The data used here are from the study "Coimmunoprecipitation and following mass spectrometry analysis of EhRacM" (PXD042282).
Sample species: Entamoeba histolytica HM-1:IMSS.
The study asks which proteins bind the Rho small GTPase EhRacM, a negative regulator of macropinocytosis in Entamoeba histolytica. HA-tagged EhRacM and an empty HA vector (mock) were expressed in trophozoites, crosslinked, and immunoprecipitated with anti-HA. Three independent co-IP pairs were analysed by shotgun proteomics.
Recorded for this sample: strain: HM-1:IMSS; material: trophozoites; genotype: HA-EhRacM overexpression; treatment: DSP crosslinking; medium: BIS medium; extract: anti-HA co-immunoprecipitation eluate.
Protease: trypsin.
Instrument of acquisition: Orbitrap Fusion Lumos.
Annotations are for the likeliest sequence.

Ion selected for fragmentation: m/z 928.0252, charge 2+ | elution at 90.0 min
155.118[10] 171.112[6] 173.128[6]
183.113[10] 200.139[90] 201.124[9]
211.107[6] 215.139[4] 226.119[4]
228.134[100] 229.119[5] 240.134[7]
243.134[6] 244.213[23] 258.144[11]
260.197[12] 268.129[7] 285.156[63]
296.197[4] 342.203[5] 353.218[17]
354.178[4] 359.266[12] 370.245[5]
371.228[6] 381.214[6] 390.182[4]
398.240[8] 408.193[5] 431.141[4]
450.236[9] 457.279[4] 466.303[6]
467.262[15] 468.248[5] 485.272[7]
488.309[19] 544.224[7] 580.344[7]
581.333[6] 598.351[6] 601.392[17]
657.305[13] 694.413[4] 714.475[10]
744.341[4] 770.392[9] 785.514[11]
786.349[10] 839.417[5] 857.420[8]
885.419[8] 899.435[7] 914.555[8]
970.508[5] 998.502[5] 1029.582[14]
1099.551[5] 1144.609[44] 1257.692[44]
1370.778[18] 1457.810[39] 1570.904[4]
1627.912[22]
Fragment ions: 171.112 = int. IG; 173.128 = int. LS-CO; 183.113 = int. LS-H2O; 200.139 = a2; 201.124 = int. LS; 211.107 = b2-NH3; 215.139 = int. LE-CO; 228.134 = b2; 229.119 = int. LD; 240.134 = int. GLS-H2O; 243.134 = int. LE; 258.144 = int. GLS; 260.197 = y2; 268.129 = b3-NH3; 285.156 = b3; 342.203 = int. LLD; 359.266 = y3; 370.245 = a4; 371.228 = int. IGLS; 381.214 = b4-NH3; 398.240 = b4; 431.141 = int. DDEA; 457.279 = a5; 467.262 = b5-H2O; 468.248 = b5-NH3; 485.272 = b5; 488.309 = y4; 580.344 = b6-H2O; 581.333 = b6-NH3; 598.351 = b6; 601.392 = y5; 694.413 = b7-NH3; 714.475 = y6; 785.514 = y7; 914.555 = y8; 1029.582 = y9; 1144.609 = y10; 1257.692 = y11; 1370.778 = y12; 1457.810 = y13; 1570.904 = y14; 1627.912 = y15
Top candidate: NIGLSLLDDEALLEVIK
Estimated confidence: almost certain, 99%
Modified residues: none
Elemental formula: C83H143N19O28
Calculated mass: 1854.0350 Da
Backbone bonds with an ion: 14 of 16
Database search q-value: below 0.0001
Precursor neutral mass: 1854.036 Da
Order not shown by the fragments: N1-I2, I16-K17